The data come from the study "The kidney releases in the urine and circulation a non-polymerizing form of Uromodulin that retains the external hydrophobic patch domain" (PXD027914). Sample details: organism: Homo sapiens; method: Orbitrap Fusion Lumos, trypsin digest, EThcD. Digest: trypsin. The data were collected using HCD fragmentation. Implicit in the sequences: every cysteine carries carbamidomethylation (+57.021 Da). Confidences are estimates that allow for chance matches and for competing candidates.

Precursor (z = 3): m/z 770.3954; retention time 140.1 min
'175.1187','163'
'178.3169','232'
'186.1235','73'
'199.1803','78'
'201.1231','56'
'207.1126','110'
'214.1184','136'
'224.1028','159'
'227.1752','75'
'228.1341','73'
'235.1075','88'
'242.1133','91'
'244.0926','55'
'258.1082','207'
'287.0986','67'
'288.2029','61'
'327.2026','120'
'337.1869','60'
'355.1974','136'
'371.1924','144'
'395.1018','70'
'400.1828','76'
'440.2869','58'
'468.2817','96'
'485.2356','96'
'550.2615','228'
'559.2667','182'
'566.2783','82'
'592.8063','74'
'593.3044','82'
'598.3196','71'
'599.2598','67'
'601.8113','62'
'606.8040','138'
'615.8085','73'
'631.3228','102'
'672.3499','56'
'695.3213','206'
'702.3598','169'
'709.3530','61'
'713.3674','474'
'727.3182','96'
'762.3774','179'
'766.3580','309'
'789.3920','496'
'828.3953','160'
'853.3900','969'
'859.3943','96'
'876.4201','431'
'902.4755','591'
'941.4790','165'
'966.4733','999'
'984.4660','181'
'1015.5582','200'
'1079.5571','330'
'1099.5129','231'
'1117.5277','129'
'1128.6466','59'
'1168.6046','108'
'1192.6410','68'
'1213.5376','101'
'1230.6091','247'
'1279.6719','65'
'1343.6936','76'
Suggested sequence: YAGKDQVNPGSLILSAEMM(ox)LR - 45%; alternatively YAGKDQVNPGSLILSAEM(ox)MLR - 40%; alternatively YAGQDKVNPGSLILSAEM(ox)MLR - 15%
Peak annotations (best match): 966.4733 is y8; 853.3900 is y7; 902.4755 is y8-CH4SO; 789.3920 is y7-CH4SO; 876.4201 is b8; 1079.5571 is y9; 766.3580 is y6; 1230.6091 is b12; 1099.5129 is b11-H2O; 550.2615 is b11-H2O^2+; 695.3213 is y5; 1015.5582 is y9-CH4SO; 559.2667 is b11^2+; 762.3774 is b7; 702.3598 is y6-CH4SO; 175.1187 is y1; 224.1028 is PGS-H2O internal; 606.8040 is b12-H2O^2+; 214.1184 is VN internal; 355.1974 is PGSL internal; 1117.5277 is b11; 207.1126 is a2; 631.3228 is y5-CH4SO; 859.3943 is b8-NH3; 468.2817 is PGSLI internal; 242.1133 is PGS internal; 235.1075 is b2; 566.2783 is y4; 199.1803 is LI-CO internal; 1343.6936 is b13; 227.1752 is LI internal; 615.8085 is b12^2+; 186.1235 is GK internal; 228.1341 is QV internal; 1192.6410 is y10; 1279.6719 is y11; 288.2029 is y2; 1128.6466 is y10-CH4SO; 672.3499 is b13^2+; 201.1231 is SL internal; 244.0926 is DQ internal